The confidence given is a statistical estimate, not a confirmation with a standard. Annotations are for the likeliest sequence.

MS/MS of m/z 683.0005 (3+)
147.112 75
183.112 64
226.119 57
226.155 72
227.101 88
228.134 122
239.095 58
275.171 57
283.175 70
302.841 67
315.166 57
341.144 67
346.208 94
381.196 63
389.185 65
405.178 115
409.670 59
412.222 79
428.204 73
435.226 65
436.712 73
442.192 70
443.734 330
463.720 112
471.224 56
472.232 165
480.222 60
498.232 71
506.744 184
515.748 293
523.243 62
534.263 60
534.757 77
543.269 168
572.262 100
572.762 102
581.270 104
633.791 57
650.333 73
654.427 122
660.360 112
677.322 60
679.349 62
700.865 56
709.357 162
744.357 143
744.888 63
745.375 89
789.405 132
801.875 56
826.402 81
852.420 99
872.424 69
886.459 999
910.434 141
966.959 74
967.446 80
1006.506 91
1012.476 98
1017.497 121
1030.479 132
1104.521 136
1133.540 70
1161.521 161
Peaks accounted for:
mz,ion
147.112,y1
275.171,y2
346.208,y3
660.360,y6
789.405,y7
886.459,y8
443.734,y8^2
1017.497,y9
1104.521,y10
315.166,b5^2
744.357,b6
872.424,b7
436.712,b7^2
472.232,b8^2
1030.479,b9
515.748,b9^2
1161.521,b10
581.270,b10^2
801.875,b14^2
435.226,y8-NH3^2
428.204,b7-NH3^2
463.720,b8-NH3^2
1012.476,b9-H2O
506.744,b9-H2O^2
572.262,b10-H2O^2
572.762,b10-NH3^2
1133.540,a10
677.322,precursor-NH3^3
227.101,internal PE
341.144,internal PEN
442.192,internal PENT
ID: KERNTDQASMPENTVAQK
Conf.: very high
Mods: none
Chemical formula: C82H139N27O32S
Error: -0.2 ppm
Matched intensity: 62%

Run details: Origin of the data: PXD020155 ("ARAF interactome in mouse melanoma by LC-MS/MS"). The sample under study is from Mus musculus. Sample details: strain: NRAS-mutated mouse melanoma cells; material: cultured melanoma cells; medium: HAM F-12 with 10% fetal bovine serum; extract: anti-ARAF immunoprecipitation, on-bead tryptic digest. The protease used was trypsin. The mass spectrometer used was Q Exactive HF-X, with HCD as the fragmentation method.